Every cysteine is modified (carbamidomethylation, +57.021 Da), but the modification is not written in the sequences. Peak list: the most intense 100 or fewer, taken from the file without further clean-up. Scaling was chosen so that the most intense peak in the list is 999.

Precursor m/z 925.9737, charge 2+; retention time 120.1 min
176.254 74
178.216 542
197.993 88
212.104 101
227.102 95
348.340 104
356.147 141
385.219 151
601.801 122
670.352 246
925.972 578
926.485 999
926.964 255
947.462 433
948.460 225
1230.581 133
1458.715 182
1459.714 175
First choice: RLDGIDYNPWVEFVK, 90%
Modifications: none
Calculated monoisotopic mass: 1849.9363 Da
Error: -1.9 ppm
Intensity explained: 48%
Bonds covered: 5 of 14
Protein's organism: Homo sapiens
Observed mass: 1849.933 Da
Labelled peaks: 212.104 (int(NP)), 385.219 (b3), 670.352 (b6), 925.972 (precursor++), 947.462 (b8), 948.460 (b8 M+1), 1230.581 (b10), 1458.715 (b12), 1459.714 (b12 M+1)

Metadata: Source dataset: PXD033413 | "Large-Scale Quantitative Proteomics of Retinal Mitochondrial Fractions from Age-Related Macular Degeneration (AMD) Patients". Organism of origin: Homo sapiens. Recorded for this sample: material: retinal pigment epithelium, organelle-enriched fraction; clinical group: early AMD (Minnesota Grading System stage 2). The proteins were cleaved with trypsin. The mass spectrometer used for acquisition was Orbitrap Fusion Lumos.